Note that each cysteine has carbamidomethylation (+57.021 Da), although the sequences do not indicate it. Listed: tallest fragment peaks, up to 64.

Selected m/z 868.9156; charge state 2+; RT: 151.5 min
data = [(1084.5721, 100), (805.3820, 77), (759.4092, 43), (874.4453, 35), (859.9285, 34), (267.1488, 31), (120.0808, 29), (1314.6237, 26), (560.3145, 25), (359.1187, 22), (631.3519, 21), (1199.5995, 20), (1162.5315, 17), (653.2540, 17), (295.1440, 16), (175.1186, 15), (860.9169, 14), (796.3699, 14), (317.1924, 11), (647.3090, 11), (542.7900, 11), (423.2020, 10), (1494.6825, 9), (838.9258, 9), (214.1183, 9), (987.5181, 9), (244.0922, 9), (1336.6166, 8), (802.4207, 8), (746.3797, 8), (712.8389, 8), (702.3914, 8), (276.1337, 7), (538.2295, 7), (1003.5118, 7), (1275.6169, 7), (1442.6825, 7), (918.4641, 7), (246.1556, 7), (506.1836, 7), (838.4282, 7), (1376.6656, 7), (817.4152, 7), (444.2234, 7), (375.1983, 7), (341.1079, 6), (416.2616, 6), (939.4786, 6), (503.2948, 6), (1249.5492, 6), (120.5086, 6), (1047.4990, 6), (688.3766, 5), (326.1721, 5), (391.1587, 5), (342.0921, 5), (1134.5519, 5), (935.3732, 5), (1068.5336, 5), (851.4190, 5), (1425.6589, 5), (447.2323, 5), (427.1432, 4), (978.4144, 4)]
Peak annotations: y1 +R 175.1186 | y2 +A 246.1556 | y3 +A 317.1924 | y4 +V 416.2616 | y5 +S 503.2948 | y6 +G 560.3145 | y7 +A 631.3519 | y8 +A 702.3914 | y9 +G 759.4092 | y11 +LD 987.5181 | y12 +P 1084.5721 | y12(2+) 542.7900 | y13 +D 1199.5995 | y14 +D 1314.6237 | y15 +Q 1442.6825 | b2 +FF 295.1440 | b3 +Q 423.2020 | b4 +D 538.2295 | b5 +D 653.2540 | b8 +PLD 978.4144 | y15-NH3 1425.6589 | y15-H2O(2+) 712.8389 | a2 267.1488 | int QD 244.0922 | int FQ 276.1337 | int DPL 326.1721 | int QDD 359.1187 | int FQD 391.1587 | int FQDD 506.1836 | Imm-F 120.0808
Best hit: FFQDDPLDGAAGSVAAR
Confidence: high
Alternative assignments: n/a
Chemical formula: C76H113N21O26
Theoretical neutral mass: 1735.8166 Da
Precursor mass error: +0.0 ppm
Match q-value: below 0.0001
Order not shown by the fragments: L7-D8
Likely co-fragmented peptide: FPSASDMESVQGSIQR/2 at m/z 869.91, with y6 688.3766 | y9 1003.5118 | y10 1134.5519 | y12 1336.6166 | y14 1494.6825

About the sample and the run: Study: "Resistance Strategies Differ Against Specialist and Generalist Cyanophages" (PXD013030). Experimental condition: organism: Synechococcus; treatment: uninfected. The enzyme used for digestion was trypsin. Instrument and fragmentation method: Q Exactive, HCD.